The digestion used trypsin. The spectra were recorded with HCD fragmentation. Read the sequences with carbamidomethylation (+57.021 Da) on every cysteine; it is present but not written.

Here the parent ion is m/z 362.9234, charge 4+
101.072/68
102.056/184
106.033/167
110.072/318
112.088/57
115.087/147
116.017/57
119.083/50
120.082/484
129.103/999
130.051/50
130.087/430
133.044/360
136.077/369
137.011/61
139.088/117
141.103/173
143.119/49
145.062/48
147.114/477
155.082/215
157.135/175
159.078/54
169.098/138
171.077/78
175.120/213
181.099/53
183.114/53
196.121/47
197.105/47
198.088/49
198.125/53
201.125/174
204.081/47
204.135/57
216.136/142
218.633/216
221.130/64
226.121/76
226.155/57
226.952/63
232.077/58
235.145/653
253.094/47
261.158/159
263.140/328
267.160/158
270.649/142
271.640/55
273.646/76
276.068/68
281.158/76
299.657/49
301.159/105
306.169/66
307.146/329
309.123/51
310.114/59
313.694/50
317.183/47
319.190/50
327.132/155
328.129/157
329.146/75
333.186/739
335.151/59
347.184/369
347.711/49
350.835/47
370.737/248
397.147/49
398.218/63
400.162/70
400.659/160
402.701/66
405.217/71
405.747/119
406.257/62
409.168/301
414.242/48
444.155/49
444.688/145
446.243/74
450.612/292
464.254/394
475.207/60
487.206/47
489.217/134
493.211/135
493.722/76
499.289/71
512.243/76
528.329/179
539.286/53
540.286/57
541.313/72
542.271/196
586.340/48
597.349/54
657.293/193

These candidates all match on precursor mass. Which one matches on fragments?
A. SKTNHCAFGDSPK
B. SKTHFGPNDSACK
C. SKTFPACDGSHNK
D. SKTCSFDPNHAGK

C
Matching b and y ions: 4 for A, 5 for B, 13 for C and 4 for D.

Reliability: 0.99
Ion assignments:
- 110.07: H immonium
- 120.08: F immonium
- 129.10: y1-H2O+
- 130.09: y1-NH3+
- 133.04: C(cam) immonium
- 147.11: y1+
- 198.13: b2-H2O+
- 216.14: b2+
- 261.16: y2+
- 271.64: y5++
- 281.16: b5++
- 317.18: b3+
- 329.15: y9+++
- 397.15: internal DGSH
- 398.22: y3+
- 400.16: y7-H2O++
- 400.66: y7-NH3++
- 409.17: y7++
- 444.16: internal PACD
- 444.69: y8++
- 446.24: b4-H2O+
- 464.25: b4+
- 493.21: y9++
- 542.27: y5+
- 657.29: y6+